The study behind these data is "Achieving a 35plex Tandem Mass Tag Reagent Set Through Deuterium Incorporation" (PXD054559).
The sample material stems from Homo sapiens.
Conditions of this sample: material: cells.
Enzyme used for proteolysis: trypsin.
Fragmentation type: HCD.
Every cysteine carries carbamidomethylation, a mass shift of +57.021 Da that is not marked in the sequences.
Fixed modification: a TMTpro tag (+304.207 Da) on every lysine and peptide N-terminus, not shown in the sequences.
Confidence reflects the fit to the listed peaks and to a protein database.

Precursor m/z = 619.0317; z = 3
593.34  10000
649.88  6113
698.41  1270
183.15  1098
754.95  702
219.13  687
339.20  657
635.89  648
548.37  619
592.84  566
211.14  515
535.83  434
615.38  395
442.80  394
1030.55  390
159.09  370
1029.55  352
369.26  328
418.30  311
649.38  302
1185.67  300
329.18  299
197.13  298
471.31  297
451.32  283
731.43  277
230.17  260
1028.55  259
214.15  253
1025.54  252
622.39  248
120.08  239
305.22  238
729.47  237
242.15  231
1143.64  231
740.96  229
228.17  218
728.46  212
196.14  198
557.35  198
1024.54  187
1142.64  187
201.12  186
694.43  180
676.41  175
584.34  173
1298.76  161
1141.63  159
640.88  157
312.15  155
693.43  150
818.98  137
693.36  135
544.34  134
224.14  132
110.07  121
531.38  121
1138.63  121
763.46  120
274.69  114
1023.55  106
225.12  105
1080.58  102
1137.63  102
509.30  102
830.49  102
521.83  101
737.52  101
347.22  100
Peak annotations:
y2 +LS 219.13
b1 +K 737.52
b1++ 369.26
b2++ +F 442.80
b3++ +G 471.31
b4++ +E 535.83
b5 +D 1185.67
b5++ 593.34
b6 +L 1298.76
b6++ 649.88
b7++ +P 698.41
b8++ +I 754.95
b9++ +Q 818.98
y2-H2O 201.12
y3-H2O 329.18
b5-H2O++ 584.34
b6-H2O++ 640.88
internal LP-CO 183.15
internal LP 211.14
internal IQ-CO 214.15
internal IQ 242.15
internal PIQ 339.20
immonium F 120.08
intact tag 305.22
Best match: KFGEDLPIQLS
Estimated probability: 99%
Mass error: -0.8 ppm
Backbone bonds with an ion: 9 of 10
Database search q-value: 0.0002
From protein: Exonuclease 3'-5' domain-containing protein 2 (EXD2, Q9NVH0)